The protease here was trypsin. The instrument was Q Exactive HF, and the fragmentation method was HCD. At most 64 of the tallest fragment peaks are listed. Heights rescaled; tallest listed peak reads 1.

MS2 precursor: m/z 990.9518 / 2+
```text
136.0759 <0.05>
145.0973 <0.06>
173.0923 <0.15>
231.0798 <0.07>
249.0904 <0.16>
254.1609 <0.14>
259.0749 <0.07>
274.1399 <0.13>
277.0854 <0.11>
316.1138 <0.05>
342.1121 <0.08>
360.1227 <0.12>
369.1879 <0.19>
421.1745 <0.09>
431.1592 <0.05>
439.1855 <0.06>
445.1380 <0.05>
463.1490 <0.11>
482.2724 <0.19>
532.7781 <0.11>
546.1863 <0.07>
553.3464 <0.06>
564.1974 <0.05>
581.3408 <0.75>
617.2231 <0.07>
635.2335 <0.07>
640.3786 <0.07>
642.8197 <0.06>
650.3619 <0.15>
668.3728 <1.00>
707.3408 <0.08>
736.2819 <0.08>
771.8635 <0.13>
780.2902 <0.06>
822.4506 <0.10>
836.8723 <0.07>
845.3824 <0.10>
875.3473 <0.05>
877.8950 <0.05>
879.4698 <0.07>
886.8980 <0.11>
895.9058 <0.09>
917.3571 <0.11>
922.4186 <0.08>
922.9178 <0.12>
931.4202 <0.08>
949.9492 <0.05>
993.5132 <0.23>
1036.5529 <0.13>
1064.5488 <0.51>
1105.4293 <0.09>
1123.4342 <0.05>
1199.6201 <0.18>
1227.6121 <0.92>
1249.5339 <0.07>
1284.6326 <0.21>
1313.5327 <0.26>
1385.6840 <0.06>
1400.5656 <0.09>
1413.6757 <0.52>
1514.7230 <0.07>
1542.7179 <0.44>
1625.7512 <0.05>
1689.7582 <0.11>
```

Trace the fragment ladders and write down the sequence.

Precursor record: m/z 990.9518 | charge 2+ | neutral mass 1979.889 Da.

Here is the y series, read from the C-terminus and starting from water plus a proton (19.018):
y ion 439.1855: +420.1677 = residues left unassigned
y ion 917.3571: +478.1716 = residues left unassigned
y ion 1313.5327: +396.1756 = residues left unassigned
y ion 1400.5656: +87.0329 = S
Interval from the last y ion to the full peptide (MH+): 580.33 = residues left unassigned

b series from the N-terminal end, starting value H+ (1.007):
b2 254.1609: +253.1536 = a gap that could be P + R
b3 369.1879: +115.0270 = D
b4 482.2724: +113.0845 = L/I
b5 581.3408: +99.0684 = V
b6 668.3728: +87.0320 = S
b8 822.4506: +154.0778 = a gap that could be G + P
b9 879.4698: +57.0192 = G
b10 993.5132: +114.0434 = N
b11 1064.5488: +71.0356 = A
b12 1227.6121: +163.0633 = Y
b13 1284.6326: +57.0205 = G
b14 1413.6757: +129.0431 = E
b15 1542.7179: +129.0422 = E
b16 1689.7582: +147.0403 = M(+15.99)
Last b ion to whole peptide (MH+, less water): 273.13 = a gap that could be C(+57.02) + L/I, or S + W

Putting the steps together: [253.1536]DLVS[154.0778]GNAYGEEM[Oxidation][273.13]. This is not a full sequence. L = Leu or Ile.

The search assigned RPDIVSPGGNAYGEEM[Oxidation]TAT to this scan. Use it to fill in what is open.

Gap 253.1536 -> RP (253.154)
Gap 154.0778 -> PG (154.074)
Gap 273.13 -> TAT (273.132)
The whole peptide comes to 1979.889 Da, against 1979.889 measured.

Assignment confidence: very strong, 99%
Matched peaks:
* 668.37 = b6+
* 1227.61 = b12+
* 581.34 = b5+
* 1413.68 = b14+
* 1064.55 = b11+
* 1542.72 = b15+
* 1313.53 = y13+
* 993.51 = b10+
* 1284.63 = b13+
* 482.27 = b4+
* 369.19 = b3+
* 1199.62 = a12+
* 249.09 = internal-M[Oxidation]T
* 650.36 = b6-H2O+
* 173.09 = y2-H2O+
* 254.16 = b2+
* 771.86 = b15++
* 1036.55 = a11+
* 274.14 = y3-H2O+
* 922.92 = b18-NH3++
* 532.78 = b11++
* 277.09 = internal-EM[Oxidation]
* 1689.76 = b16+
* 463.15 = internal-GEEM[Oxidation]
* 886.90 = b17-H2O++
* 917.36 = y8+
* 845.38 = b16++
* 822.45 = b8+
* 1400.57 = y14+
* 421.17 = y4-H2O+
* 895.91 = b17++
* 736.28 = y7-H2O+
* 922.42 = b18-H2O++
* 707.34 = b14++
* 931.42 = b18++
* 259.07 = internal-EM[Oxidation]-H2O
* 879.47 = b9+
* 231.08 = internal-M[Oxidation]T-H2O
* 1249.53 = y13-CH4SO+
* 1514.72 = a15+
* 836.87 = b16-NH3++
* 640.38 = a6+
* 439.19 = y4+
* 1385.68 = a14+
* 553.35 = a5+
* 642.82 = b13++
* 1625.75 = b16-CH4SO+
* 136.08 = imm. Y
* 316.11 = internal-GEE